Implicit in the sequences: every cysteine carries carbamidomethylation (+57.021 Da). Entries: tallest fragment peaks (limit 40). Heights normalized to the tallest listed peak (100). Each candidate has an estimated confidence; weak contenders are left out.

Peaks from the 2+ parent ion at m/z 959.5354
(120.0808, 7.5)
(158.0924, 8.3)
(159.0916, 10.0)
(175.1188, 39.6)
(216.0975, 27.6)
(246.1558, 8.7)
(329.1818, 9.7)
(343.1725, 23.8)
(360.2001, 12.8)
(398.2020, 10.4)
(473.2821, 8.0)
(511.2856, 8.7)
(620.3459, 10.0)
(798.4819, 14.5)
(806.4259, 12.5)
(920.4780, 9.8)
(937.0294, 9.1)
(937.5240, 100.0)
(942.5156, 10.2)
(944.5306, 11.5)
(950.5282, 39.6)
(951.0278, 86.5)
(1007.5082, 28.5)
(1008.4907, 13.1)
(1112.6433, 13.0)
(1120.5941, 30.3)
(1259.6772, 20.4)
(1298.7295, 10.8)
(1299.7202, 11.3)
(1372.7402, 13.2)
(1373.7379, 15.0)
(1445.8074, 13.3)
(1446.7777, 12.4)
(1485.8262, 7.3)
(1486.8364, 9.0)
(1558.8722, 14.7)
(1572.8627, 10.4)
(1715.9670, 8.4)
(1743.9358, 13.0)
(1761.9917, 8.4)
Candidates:
1) TNLSLLRISNWFINAR: 0.99
PTMs: none; Chemical formula: C87H140N26O23; Mass error: -1.2 ppm; Species: Homo sapiens
Peak labels:
951.0278: prec-NH3++
950.5282: prec-H2O++
175.1188: y1+
1120.5941: y9+
1007.5082: y8+
216.0975: b2+
343.1725: y3-NH3+
1259.6772: y10-NH3+
1373.7379: y11-NH3+ isotope
1558.8722: b13+
798.4819: b7+
1445.8074: b12+
1372.7402: y11-NH3+
1112.6433: b10+
1743.9358: b15+
360.2001: y3+
806.4259: y6+
1298.7295: b11+
398.2020: b4-H2O+
1572.8627: y13-NH3+
159.0916: imm(W)
620.3459: y5+
920.4780: y7+
329.1818: b3+
1486.8364: y12-NH3+ isotope
511.2856: b5-H2O+
246.1558: y2+
1715.9670: a15+
158.0924: y1-NH3+
473.2821: y4+
120.0808: imm(F)
1485.8262: y12-NH3+

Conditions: The sample is from Homo sapiens. The digest was prepared with trypsin. Fragmentation type: HCD.